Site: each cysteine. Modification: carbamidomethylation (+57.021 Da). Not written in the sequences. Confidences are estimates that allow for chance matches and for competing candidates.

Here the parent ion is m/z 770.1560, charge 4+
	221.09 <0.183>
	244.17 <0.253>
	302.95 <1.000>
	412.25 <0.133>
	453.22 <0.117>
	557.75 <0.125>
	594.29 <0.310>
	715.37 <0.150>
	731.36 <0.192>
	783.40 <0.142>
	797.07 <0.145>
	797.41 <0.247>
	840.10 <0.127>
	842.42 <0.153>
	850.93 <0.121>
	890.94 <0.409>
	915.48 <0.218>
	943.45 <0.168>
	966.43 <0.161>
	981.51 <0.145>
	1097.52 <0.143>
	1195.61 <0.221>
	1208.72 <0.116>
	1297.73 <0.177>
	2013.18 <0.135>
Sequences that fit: {"GYLGAVKPLAGAAGAPGKGSEKGPPN(+0.98)GMMPAPK": 0.90}
Formula: C136H221N37O40S2; Theoretical neutral mass: 3076.5838 Da; Matched intensity: 52%; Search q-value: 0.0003; Precursor neutral mass: 3076.595 Da
Fragment assignments:
ion	m/z
y18++	890.94
y18+++	594.29
y2	244.17
y26+++ isotope	797.41
y30+++	915.48
y7	731.36
b2	221.09
b15	1297.73
y9	943.45
y17++	842.42
y26+++	797.07
y11	1097.52
y4	412.25

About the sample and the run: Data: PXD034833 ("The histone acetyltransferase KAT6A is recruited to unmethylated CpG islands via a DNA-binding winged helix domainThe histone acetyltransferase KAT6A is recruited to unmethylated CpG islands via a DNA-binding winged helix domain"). The sample under study is from Homo sapiens. Conditions of this sample: strain: HEK293; material: cells; extract: FLAG immunoprecipitation. Digestion enzyme: trypsin. Fragmentation was carried out by HCD, with Q Exactive HF as the instrument.